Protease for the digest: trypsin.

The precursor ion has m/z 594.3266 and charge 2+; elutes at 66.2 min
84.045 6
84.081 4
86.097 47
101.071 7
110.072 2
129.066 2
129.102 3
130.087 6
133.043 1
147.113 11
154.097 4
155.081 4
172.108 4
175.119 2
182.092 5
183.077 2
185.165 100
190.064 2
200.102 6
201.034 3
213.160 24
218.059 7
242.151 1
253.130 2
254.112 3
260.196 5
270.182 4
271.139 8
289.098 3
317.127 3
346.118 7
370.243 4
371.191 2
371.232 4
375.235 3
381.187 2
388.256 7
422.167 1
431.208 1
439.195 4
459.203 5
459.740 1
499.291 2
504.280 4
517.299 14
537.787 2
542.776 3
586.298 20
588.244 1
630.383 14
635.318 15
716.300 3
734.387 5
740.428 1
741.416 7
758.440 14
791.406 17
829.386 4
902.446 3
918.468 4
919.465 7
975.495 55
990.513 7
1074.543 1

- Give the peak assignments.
  147.113: y1 +K, 260.196: y2 +I, 388.256: y3 +Q, 517.299: y4 +E, 630.383: y5 +I, 758.440: y6 +Q, 918.468: y7 +C[+57.0215], 459.740: y7^2, 975.495: y8 +G, 537.787: y9^2 +V, 213.160: b2 +LV, 270.182: b3 +G, 129.102: y1-18, 130.087: y1-17, 370.243: y3-18, 371.232: y3-17, 499.291: y4-18, 740.428: y6-18, 741.416: y6-17, 185.165: a2, 190.064: internal GC[+57.0215]-28, 218.059: internal GC[+57.0215], 242.151: internal QI, 289.098: internal C[+57.0215]Q, 317.127: internal VGC[+57.0215], 346.118: internal GC[+57.0215]Q, 371.191: internal QIE, 459.203: internal GC[+57.0215]QI, 84.045: immonium E-18, 84.081: immonium K-17, 86.097: immonium L/I, 101.071: immonium Q, 133.043: immonium C(cam)

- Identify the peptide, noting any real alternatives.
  {"LVGC[+57.0215]QIEQIK": "99%"}
Probable co-eluting peptide: QAAQGVMESLR (2+), giving 175.119: y1, 200.102: b2, 271.139: b3, 375.235: y3, 504.280: y4, 635.318: y5, 734.387: y6, 791.406: y7, 919.465: y8